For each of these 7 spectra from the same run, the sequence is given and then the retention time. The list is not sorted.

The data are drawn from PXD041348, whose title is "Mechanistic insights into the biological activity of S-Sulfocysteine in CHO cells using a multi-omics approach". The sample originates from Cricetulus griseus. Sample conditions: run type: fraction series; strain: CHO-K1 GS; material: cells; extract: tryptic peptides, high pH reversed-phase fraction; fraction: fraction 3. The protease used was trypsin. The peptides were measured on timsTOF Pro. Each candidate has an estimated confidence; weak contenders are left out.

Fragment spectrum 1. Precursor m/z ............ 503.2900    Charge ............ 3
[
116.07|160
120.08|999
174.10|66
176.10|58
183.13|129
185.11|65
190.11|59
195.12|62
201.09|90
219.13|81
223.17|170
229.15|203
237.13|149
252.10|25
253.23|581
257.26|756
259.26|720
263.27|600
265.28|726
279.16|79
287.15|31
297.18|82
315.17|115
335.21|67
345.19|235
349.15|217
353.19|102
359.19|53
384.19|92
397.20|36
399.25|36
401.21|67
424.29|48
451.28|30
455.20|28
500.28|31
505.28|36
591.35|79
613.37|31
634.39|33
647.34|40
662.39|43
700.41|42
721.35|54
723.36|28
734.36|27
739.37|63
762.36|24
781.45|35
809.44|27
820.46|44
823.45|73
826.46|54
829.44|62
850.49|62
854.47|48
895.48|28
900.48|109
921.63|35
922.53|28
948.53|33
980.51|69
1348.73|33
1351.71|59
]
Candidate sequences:
* [TMTpro]-FRAESIVPER [secure, 99%]
What each peak is: y(3) 401.21; y(4) 500.28; y(5) 613.37; y(6) 700.41; y(7) 829.44; y(8) 900.48; b(5) 895.48; y(3)-NH3 384.19; b(2)-NH3 591.35; b(3)-NH3 662.39; a(1) 424.29; imm. F 120.08
Elution time: 78.8 minutes

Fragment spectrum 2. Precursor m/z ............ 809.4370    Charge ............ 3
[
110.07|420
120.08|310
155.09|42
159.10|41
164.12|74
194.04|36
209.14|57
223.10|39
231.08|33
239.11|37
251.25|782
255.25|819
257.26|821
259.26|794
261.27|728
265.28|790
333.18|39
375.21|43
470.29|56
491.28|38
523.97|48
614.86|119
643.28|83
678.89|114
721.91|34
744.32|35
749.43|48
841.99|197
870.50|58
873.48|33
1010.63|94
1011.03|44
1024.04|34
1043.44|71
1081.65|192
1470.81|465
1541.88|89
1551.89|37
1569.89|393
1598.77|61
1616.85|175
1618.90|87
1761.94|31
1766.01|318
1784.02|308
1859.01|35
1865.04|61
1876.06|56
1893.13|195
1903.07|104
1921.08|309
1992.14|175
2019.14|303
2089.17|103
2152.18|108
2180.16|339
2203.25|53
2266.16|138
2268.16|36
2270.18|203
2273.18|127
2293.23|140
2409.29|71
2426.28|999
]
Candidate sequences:
* [TMTpro]-SK[TMTpro]DAAFQNVLTHVC[Carbamidomethyl]LD [secure, 99%]
What each peak is: y(5) 643.28; y(6) 744.32; b(3) 2+ 470.29; b(4) 1010.63; b(5) 1081.65; b(6) 2+ 614.86; b(7) 2+ 678.89; b(8) 1470.81; b(9) 1569.89; b(10) 2+ 841.99; b(11) 1784.02; b(12) 1921.08; b(14) 2180.16; b(15) 2293.23; b(9)-H2O 1551.89; b(11)-H2O 1766.01; b(12)-H2O 1903.07; a(9) 1541.88; a(14) 2152.18; p 2426.28; imm. H 110.07; imm. F 120.08
Elution time: 131.7 minutes

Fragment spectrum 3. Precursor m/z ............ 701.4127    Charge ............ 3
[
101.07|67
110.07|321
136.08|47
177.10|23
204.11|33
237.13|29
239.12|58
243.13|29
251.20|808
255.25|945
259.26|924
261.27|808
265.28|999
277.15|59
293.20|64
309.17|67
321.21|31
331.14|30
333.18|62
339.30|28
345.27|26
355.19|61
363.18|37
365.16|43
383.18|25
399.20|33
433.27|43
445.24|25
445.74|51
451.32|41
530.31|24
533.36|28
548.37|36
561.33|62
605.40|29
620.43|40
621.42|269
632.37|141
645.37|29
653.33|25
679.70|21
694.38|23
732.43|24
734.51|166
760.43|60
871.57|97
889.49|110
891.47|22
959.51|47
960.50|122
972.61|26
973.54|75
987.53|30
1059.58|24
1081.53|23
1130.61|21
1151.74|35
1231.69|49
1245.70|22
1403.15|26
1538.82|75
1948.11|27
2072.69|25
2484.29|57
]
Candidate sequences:
* [TMTpro]-QQAQEAVATHLGLK[TMTpro] [secure, 99%]
What each peak is: y(1) 451.32; y(3) 621.42; y(4) 734.51; y(5) 871.57; y(6) 972.61; b(1) 433.27; b(2) 561.33; b(3) 632.37; b(4) 760.43; b(6) 960.50; b(7) 1059.58; b(8) 1130.61; b(12) 1538.82; a(4) 732.43; imm. Q 101.07; imm. H 110.07
Elution time: 93.4 minutes

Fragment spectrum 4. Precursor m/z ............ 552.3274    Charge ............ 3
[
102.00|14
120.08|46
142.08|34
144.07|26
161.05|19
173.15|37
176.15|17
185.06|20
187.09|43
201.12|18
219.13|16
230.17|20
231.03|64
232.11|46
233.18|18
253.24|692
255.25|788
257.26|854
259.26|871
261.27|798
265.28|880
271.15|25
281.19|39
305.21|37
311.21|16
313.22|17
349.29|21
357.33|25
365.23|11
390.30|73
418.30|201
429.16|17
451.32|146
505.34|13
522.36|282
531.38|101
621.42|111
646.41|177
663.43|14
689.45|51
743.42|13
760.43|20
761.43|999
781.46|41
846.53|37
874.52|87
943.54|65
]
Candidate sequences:
* [TMTpro]-ILDDIC[Carbamidomethyl]VAK[TMTpro] [secure, 99%]
What each peak is: y(1) 451.32; y(2) 522.36; y(3) 621.42; y(4) 781.46; b(1) 418.30; b(2) 531.38; b(3) 646.41; b(4) 761.43; b(5) 874.52; a(1) 390.30; a(5) 846.53; whole tag 305.21
Elution time: 127.9 minutes

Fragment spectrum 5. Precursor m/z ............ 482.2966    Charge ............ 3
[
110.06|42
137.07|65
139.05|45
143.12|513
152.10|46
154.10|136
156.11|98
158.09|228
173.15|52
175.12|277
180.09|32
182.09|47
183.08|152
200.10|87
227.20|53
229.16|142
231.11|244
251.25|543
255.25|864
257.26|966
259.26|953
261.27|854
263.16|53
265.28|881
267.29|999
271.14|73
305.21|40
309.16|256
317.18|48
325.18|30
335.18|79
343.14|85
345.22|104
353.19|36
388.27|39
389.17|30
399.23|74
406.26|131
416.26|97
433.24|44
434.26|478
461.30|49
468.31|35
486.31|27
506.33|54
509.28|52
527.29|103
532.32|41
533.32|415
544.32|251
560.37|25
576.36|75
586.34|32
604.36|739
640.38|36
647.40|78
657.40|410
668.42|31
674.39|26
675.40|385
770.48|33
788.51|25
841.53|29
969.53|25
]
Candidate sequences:
* [TMTpro]-EVAALLQAGIR [secure, 99%]
What each peak is: y(1) 175.12; y(3) 345.22; y(4) 416.26; y(5) 544.32; y(6) 657.40; y(7) 770.48; y(8) 841.53; y(10) 2+ 506.33; b(1) 434.26; b(2) 533.32; b(3) 604.36; b(4) 675.40; y(1)-NH3 158.09; y(4)-NH3 399.23; y(5)-NH3 527.29; y(6)-NH3 640.38; b(3)-H2O 586.34; a(1) 406.26; a(3) 576.36; a(4) 647.40; whole tag 305.21
Elution time: 128.3 minutes

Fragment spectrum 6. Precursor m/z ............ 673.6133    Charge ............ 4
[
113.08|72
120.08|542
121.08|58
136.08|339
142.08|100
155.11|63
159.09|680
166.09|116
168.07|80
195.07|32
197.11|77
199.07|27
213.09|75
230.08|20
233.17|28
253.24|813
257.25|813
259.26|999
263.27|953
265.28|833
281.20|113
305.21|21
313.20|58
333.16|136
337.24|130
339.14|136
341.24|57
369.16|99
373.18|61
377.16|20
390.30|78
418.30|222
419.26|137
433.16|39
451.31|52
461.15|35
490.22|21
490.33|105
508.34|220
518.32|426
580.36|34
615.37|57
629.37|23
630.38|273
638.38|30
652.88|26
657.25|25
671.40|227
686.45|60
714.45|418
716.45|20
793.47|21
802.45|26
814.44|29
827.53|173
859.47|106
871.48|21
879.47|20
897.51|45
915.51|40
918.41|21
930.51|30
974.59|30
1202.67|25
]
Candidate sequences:
* [TMTpro]-NVPVLFNDTETNLAGMYGK[TMTpro] [secure, 99%]
What each peak is: y(1) 451.31; y(2) 508.34; y(3) 671.40; y(4) 802.45; y(5) 859.47; y(6) 930.51; b(1) 419.26; b(2) 518.32; b(3) 615.37; b(4) 714.45; b(5) 827.53; b(6) 974.59; a(2) 490.33; a(4) 686.45; imm. F 120.08; imm. Y 136.08
Elution time: 150.5 minutes

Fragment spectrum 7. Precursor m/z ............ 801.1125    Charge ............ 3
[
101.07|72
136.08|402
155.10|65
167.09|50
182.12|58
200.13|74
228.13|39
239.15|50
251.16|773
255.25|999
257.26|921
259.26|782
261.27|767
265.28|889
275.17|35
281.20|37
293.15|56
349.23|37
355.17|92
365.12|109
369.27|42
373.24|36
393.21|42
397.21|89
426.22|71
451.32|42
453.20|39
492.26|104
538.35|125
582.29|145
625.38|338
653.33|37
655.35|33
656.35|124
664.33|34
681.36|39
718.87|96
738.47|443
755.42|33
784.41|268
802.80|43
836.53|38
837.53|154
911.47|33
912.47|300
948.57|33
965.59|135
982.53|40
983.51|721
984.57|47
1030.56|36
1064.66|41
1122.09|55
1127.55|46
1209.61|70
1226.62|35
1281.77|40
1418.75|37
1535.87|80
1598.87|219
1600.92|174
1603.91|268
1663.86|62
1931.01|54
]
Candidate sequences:
* [TMTpro]-TSYQQAPEQVQVLSSK[TMTpro] [secure, 99%]
What each peak is: y(1) 451.32; y(2) 538.35; y(3) 625.38; y(4) 738.47; y(5) 837.53; y(6) 965.59; y(7) 1064.66; b(3) 656.35; b(4) 784.41; b(5) 912.47; b(6) 983.51; b(8) 1209.61; b(12) 1663.86; y(6)-NH3 948.57; int. PEQVQ 582.29; int. PEQVQV 681.36; imm. Q 101.07; imm. Y 136.08
Elution time: 99.2 minutes